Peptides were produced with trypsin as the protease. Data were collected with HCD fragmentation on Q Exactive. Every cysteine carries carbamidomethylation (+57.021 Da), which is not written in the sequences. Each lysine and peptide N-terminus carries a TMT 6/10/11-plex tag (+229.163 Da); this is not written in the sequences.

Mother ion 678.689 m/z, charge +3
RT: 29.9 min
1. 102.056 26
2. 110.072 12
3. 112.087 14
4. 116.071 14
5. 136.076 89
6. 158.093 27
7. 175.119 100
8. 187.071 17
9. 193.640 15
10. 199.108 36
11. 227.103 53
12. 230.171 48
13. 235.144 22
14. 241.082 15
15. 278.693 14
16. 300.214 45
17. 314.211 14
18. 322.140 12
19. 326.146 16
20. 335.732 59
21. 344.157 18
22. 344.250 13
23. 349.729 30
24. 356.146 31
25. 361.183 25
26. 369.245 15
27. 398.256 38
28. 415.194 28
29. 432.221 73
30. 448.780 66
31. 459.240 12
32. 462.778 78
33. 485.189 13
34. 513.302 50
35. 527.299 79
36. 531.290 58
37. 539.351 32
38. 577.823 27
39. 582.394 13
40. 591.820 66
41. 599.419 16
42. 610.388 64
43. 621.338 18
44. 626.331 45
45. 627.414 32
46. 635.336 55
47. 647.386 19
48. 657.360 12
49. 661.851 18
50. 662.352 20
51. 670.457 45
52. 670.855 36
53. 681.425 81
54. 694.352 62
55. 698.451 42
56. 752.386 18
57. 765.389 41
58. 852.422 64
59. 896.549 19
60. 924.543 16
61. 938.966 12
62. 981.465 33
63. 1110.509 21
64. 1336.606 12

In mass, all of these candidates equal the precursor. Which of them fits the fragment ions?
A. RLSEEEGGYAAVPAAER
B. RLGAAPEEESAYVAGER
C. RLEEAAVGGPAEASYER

B, namely RLGAAPEEESAYVAGER. b and y ion matches: 2 for A, 24 for B and 2 for C.

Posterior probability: 99%
Ion assignments:
175.119: y1
361.183: y3
432.221: y4
531.290: y5
694.352: y6
765.389: y7
852.422: y8
981.465: y9
1110.509: y10
1336.606: y12
193.640: b1++
278.693: b3++
627.414: b4
314.211: b4++
698.451: b5
349.729: b5++
398.256: b6++
924.543: b7
462.778: b7++
527.299: b8++
591.820: b9++
635.336: b10++
670.855: b11++
752.386: b12++
158.093: y1-NH3
344.157: y3-NH3
415.194: y4-NH3
539.351: b3-NH3
610.388: b4-NH3
681.425: b5-NH3
626.331: b10-H2O++
661.851: b11-H2O++
599.419: a4
670.457: a5
896.549: a7
187.071: GE internal
199.108: PE-CO internal
227.103: PE internal
322.140: SAY internal
356.146: PEE internal
485.189: PEEE internal
102.056: E immonium
112.087: R-NH3 immonium
136.076: Y immonium
230.171: cleaved tag
662.352: b11-H2O++ iso1